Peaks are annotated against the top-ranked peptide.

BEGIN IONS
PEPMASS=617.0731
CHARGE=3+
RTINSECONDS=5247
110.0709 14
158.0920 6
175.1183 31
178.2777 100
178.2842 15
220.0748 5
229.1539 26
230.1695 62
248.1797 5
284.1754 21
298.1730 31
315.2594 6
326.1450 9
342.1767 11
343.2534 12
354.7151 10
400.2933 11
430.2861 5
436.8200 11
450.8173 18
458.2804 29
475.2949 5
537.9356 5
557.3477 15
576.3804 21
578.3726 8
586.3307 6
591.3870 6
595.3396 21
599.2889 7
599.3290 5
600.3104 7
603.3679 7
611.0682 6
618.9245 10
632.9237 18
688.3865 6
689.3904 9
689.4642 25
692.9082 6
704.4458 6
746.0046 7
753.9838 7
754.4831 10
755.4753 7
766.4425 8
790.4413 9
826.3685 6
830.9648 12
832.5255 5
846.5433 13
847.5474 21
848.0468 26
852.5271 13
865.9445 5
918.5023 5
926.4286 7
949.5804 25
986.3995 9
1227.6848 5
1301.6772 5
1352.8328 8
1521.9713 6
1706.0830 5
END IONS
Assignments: 158.0920 (y1-NH3) | 175.1183 (y1) | 230.1695 (intact tag) | 298.1730 (internal LPS) | 315.2594 (a1) | 342.1767 (y3-NH3) | 343.2534 (b1) | 400.2933 (b3++) | 450.8173 (b4++) | 475.2949 (y9++) | 576.3804 (b7++) | 591.3870 (internal PPGILL) | 611.0682 (precursor-H2O+++) | 632.9237 (b8++) | 689.4642 (b9++) | 704.4458 (y11++) | 746.0046 (b10++) | 753.9838 (y12++) | 754.4831 (y12++ isotope) | 755.4753 (y7) | 852.5271 (y8) | 949.5804 (y9)
Shortlist:
#1 (tmt)-IVK(tmt)TPPGILLPSR [high]
Modified residues: a TMT 6/10/11-plex tag on the N-terminus and a TMT 6/10/11-plex tag on K3
Chemical formula: C81[13C]8H155N19[15N]2O20
Monoisotopic mass: 1848.1966 Da
Cleavages seen: 11 of 12
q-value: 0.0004
From protein: Fibrinogen alpha chain (FGA, A0A8I3NBI4)
Position in protein: 570-582
Measured neutral mass: 1848.197 Da
Residues whose order the peaks leave open: P11-S12

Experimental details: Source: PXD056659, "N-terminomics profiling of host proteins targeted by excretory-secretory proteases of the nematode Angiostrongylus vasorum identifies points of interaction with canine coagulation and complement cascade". The study's record names Canis lupus familiaris and Angiostrongylus vasorum. Experimental condition: material: plasma (citrate); health: healthy; tmt channels: Angiostrongylus vasorum ESP-treated and PBS control, 5 dogs each; extract: post-polymer N-terminal peptides (TAILS). The sample was digested using trypsin. The fragmentation method was HCD, and the measurements were made on Orbitrap Fusion Lumos.